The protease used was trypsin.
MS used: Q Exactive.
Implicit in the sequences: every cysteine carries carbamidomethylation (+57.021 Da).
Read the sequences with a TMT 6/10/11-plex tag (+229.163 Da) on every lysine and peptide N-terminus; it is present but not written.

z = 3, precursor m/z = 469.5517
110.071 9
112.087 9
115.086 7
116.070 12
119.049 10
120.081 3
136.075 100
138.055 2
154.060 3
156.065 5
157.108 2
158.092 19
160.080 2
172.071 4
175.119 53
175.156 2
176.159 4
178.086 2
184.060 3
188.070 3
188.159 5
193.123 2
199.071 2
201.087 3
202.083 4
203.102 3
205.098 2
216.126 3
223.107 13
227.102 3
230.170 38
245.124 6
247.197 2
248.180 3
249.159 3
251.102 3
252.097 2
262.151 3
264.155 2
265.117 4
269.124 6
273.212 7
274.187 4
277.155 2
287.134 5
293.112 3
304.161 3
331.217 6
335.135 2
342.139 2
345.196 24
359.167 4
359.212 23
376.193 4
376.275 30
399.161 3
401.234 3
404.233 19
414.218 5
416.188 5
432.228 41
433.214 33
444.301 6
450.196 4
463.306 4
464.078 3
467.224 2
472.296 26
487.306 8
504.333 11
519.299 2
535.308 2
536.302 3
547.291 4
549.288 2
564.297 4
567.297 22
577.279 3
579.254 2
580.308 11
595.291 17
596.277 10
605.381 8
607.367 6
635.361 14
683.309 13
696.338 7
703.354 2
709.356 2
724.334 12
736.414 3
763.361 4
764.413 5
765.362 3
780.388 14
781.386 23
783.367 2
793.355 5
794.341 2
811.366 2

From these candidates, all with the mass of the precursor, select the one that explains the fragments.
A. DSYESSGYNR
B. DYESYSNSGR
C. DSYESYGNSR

Answer: C (DSYESYGNSR). Matched b and y ions per candidate: 8 for A, 6 for B and 11 for C.

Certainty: 99%
Peak labels: Imm-R-NH3 at 112.087, Imm-Y at 136.075, y1-H2O at 157.108, y1-NH3 at 158.092, int. GN at 172.071, y1 at 175.119, int. NS at 202.083, int. SY-CO at 223.107, whole tag at 230.170, y2-NH3 at 245.124, int. SY at 251.102, y2 at 262.151, int. YE-CO at 265.117, int. YE at 293.112, int. YGN at 335.135, b1 at 345.196, y3-NH3 at 359.167, y3 at 376.193, a2 at 404.233, b2-H2O at 414.218, y4-NH3 at 416.188, b2 at 432.228, y4 at 433.214, a3 at 567.297, b3-H2O at 577.279, y5-NH3 at 579.254, b3 at 595.291, y5 at 596.277, y6 at 683.309, a4 at 696.338, b4 at 724.334, a5 at 783.367, b5-H2O at 793.355, y7-H2O at 794.341, b5 at 811.366